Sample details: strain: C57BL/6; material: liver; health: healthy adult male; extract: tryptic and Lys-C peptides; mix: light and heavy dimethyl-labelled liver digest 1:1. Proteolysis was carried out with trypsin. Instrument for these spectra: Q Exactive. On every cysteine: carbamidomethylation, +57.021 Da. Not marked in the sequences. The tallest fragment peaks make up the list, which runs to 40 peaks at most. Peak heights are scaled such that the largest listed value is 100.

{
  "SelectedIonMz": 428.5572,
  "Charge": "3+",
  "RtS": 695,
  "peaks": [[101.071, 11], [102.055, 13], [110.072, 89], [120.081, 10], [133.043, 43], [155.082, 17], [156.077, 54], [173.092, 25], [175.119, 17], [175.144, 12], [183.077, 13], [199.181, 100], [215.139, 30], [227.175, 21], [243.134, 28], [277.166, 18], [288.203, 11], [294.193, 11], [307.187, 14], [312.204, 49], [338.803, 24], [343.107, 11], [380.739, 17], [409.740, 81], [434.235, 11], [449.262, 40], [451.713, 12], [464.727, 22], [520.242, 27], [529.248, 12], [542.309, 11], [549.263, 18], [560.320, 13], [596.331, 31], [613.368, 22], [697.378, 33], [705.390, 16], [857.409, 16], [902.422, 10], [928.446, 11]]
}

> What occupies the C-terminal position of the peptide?
H = histidine.

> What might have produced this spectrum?
- LLEACTFHK[Dimethyl]H [90%]

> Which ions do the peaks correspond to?
imm E = 102.055; imm H = 110.072; imm F = 120.081; imm C(cam) = 133.043; y1 = 156.077; a2 = 199.181; int(LE-CO) = 215.139; b2 = 227.175; int(LE) = 243.134; y2-H2O = 294.193; y2 = 312.204; y3 = 449.262; y7(2+) = 464.727; y8-H2O(2+) = 520.242; y8(2+) = 529.248; int(TFHK[Dimethyl]) = 542.309; y4 = 596.331; y5 = 697.378; y6 = 857.409; y7 = 928.446

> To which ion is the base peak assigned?
The peak at m/z 199.181 comes from a2, that is, the first 2 residues (LL), charge 1+, minus CO.

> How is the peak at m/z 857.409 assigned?
m/z 857.409 is due to y6, that is, the last 6 residues (CTFHKH), charge 1+.